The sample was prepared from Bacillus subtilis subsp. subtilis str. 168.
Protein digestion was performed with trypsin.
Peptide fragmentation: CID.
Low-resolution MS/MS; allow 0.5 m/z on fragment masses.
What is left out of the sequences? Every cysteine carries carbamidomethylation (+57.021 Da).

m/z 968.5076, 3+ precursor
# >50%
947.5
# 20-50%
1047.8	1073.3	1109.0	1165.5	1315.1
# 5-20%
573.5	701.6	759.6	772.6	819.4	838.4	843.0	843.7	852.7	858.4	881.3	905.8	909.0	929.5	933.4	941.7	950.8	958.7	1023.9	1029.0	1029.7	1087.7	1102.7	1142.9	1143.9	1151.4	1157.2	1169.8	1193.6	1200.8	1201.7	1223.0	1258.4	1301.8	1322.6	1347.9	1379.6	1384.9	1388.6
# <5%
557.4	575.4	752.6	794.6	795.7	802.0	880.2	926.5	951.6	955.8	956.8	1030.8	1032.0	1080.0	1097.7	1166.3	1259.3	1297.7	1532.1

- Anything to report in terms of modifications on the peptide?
  Yes, record oxidation on M2.

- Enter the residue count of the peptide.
  It has 27 residues.

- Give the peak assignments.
  573.5 (y5); 701.6 (y6 +K); 772.6 (y7 +A); 843.7 (y8 +A); 958.7 (y9 +D); 1029.7 (y10 +A); 1142.9 (y11 +L); 1384.9 (y13 +NQ); 802.0 (y15²⁺ +AF); 852.7 (y16²⁺ +T); 909.0 (y17²⁺ +L); 1023.9 (y19²⁺ +ND); 1073.3 (y20²⁺ +V); 1109.0 (y21²⁺ +A); 1165.5 (y22²⁺ +L); 1223.0 (y23²⁺ +D); 1258.4 (y24²⁺ +A); 1315.1 (y25²⁺ +L); 1388.6 (y26²⁺ +M[Oxidation]); 575.4 (b5); 759.6 (b7 +LA); 1087.7 (b10 +VND); 1200.8 (b11 +L); 1301.8 (b12 +T); 1322.6 (b25²⁺); 941.7 (y9-NH3); 1030.8 (y10 iso1); 1143.9 (y11 iso1)

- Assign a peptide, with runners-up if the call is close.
  KM[Oxidation]LADLAVNDLTAFNQLADAAKAQLNK
Certainty: secure, 99%
Runners-up: none in contention

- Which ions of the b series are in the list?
  b5, b7, b10, b11, b12 and b25.

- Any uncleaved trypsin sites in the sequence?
  Number missed: 2, directly after K1 and K22.